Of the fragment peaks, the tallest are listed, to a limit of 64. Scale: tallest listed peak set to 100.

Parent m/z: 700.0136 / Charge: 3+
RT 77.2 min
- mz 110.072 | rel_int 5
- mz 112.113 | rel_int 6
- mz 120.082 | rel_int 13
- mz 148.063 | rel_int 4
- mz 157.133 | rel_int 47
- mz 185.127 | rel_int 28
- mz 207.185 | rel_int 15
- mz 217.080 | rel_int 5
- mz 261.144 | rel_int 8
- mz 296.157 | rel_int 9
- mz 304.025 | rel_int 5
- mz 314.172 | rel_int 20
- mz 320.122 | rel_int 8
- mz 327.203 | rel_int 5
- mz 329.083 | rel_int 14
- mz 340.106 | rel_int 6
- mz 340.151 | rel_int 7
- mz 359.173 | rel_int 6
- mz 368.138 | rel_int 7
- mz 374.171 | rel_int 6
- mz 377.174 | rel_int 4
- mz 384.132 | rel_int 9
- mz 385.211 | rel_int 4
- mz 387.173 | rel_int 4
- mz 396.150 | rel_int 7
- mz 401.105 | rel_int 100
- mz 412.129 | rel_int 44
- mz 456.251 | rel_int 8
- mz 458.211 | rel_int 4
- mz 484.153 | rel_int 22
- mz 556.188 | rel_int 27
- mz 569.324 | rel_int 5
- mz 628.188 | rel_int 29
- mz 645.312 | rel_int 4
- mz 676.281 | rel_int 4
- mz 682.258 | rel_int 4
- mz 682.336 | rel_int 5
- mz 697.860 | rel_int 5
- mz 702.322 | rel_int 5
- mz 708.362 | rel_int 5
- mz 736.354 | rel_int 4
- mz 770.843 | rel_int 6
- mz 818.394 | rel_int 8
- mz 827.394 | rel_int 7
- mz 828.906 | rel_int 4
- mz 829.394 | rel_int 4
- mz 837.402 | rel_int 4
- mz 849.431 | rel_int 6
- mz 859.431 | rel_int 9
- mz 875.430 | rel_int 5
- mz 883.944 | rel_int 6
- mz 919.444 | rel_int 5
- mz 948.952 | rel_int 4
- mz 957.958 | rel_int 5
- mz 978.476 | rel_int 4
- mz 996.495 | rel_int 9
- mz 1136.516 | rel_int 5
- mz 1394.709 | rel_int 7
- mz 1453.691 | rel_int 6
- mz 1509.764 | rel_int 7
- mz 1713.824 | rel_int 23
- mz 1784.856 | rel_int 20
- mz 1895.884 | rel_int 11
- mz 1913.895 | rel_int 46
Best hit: AIEAGFDGVEIHGAHGYLIE
Probability correct: 90%
Modified residues: none; Elemental formula: C95H140N24O30; Calculated mass: 2097.0167 Da; Precursor mass error: +1.1 ppm; Bonds covered: 9 of 19; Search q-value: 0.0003; Cleavage: one end was not made by the enzyme; Residues the ladder does not order: A1-I2, F6-D7, G8-I11, G13-L18
Identified fragments:
- mz 110.072 | rel_int 5 | label immonium H
- mz 112.113 | rel_int 6 | label unassigned
- mz 120.082 | rel_int 13 | label immonium F
- mz 148.063 | rel_int 4 | label y1
- mz 157.133 | rel_int 47 | label a2
- mz 185.127 | rel_int 28 | label b2
- mz 207.185 | rel_int 15 | label unassigned
- mz 217.080 | rel_int 5 | label unassigned
- mz 261.144 | rel_int 8 | label y2
- mz 296.157 | rel_int 9 | label b3-18
- mz 304.025 | rel_int 5 | label unassigned
- mz 314.172 | rel_int 20 | label b3
- mz 320.122 | rel_int 8 | label int GFD
- mz 327.203 | rel_int 5 | label unassigned
- mz 329.083 | rel_int 14 | label unassigned
- mz 340.106 | rel_int 6 | label unassigned
- mz 340.151 | rel_int 7 | label unassigned
- mz 359.173 | rel_int 6 | label unassigned
- mz 368.138 | rel_int 7 | label unassigned
- mz 374.171 | rel_int 6 | label unassigned
- mz 377.174 | rel_int 4 | label unassigned
- mz 384.132 | rel_int 9 | label unassigned
- mz 385.211 | rel_int 4 | label b4
- mz 387.173 | rel_int 4 | label unassigned
- mz 396.150 | rel_int 7 | label unassigned
- mz 401.105 | rel_int 100 | label unassigned
- mz 412.129 | rel_int 44 | label unassigned
- mz 456.251 | rel_int 8 | label unassigned
- mz 458.211 | rel_int 4 | label unassigned
- mz 484.153 | rel_int 22 | label unassigned
- mz 556.188 | rel_int 27 | label unassigned
- mz 569.324 | rel_int 5 | label unassigned
- mz 628.188 | rel_int 29 | label unassigned
- mz 645.312 | rel_int 4 | label unassigned
- mz 676.281 | rel_int 4 | label unassigned
- mz 682.258 | rel_int 4 | label unassigned
- mz 682.336 | rel_int 5 | label unassigned
- mz 697.860 | rel_int 5 | label y13^2+
- mz 702.322 | rel_int 5 | label unassigned
- mz 708.362 | rel_int 5 | label unassigned
- mz 736.354 | rel_int 4 | label unassigned
- mz 770.843 | rel_int 6 | label unassigned
- mz 818.394 | rel_int 8 | label unassigned
- mz 827.394 | rel_int 7 | label unassigned
- mz 828.906 | rel_int 4 | label y15^2+
- mz 829.394 | rel_int 4 | label unassigned
- mz 837.402 | rel_int 4 | label unassigned
- mz 849.431 | rel_int 6 | label unassigned
- mz 859.431 | rel_int 9 | label y8
- mz 875.430 | rel_int 5 | label unassigned
- mz 883.944 | rel_int 6 | label y17-18^2+
- mz 919.444 | rel_int 5 | label b18^2+
- mz 948.952 | rel_int 4 | label unassigned
- mz 957.958 | rel_int 5 | label unassigned
- mz 978.476 | rel_int 4 | label y9-18
- mz 996.495 | rel_int 9 | label y9
- mz 1136.516 | rel_int 5 | label unassigned
- mz 1394.709 | rel_int 7 | label y13
- mz 1453.691 | rel_int 6 | label unassigned
- mz 1509.764 | rel_int 7 | label unassigned
- mz 1713.824 | rel_int 23 | label y16
- mz 1784.856 | rel_int 20 | label y17
- mz 1895.884 | rel_int 11 | label y18-18
- mz 1913.895 | rel_int 46 | label y18

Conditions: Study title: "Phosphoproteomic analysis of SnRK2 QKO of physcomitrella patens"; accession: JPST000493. Sample conditions: organism: Physcomitrella patens. Protease: trypsin. Instrument for these spectra: TripleTOF 5600.